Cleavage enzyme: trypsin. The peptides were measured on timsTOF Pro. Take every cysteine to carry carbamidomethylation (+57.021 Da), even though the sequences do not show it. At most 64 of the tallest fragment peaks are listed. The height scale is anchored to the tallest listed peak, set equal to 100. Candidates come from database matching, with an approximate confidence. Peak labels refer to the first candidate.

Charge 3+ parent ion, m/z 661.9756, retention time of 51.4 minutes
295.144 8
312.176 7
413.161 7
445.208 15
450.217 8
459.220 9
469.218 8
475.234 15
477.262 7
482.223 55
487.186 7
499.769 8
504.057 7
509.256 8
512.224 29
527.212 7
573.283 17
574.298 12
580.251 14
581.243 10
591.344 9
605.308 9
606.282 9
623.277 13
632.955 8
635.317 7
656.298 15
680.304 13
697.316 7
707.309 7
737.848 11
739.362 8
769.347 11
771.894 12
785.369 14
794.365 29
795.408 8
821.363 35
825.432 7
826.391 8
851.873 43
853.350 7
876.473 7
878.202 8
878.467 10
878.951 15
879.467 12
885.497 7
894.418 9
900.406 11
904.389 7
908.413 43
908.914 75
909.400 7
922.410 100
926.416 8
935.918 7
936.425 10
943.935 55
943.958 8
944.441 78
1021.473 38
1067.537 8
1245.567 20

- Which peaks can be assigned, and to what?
  312.176 = y2 +HR, 475.234 = y3 +Y, 574.298 = y4 +V, 821.363 = y6 +CS, 922.410 = y7 +T, 1021.473 = y8 +V, 1245.567 = y10 +SH, 623.277 = y10^2, 680.304 = y11^2 +N, 794.365 = y13^2 +DL, 851.873 = y14^2 +D, 908.413 = y15^2 +L, 943.935 = y16^2 +A, 512.224 = b5, 739.362 = b7 +LN, 826.391 = b8 +S, 482.223 = b9^2 +H, 295.144 = y2-NH3, 904.389 = y7-H2O, 785.369 = y13-H2O^2, 573.283 = b11-H2O^2, 656.298 = p-NH3^3, 908.914 = y15^2+i, 944.441 = y16^2+i

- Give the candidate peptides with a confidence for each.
  PALDDLNSHVTCSVYHR
Conf.: 99%

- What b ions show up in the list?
  b5, b7, b8 and b9.

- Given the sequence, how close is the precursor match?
  A theoretical m/z of 661.9829 puts the error at -11.0 ppm.

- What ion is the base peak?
  Ion: y7. m/z: 922.410. Corresponds to the last 7 residues (TCSVYHR), charge 1+.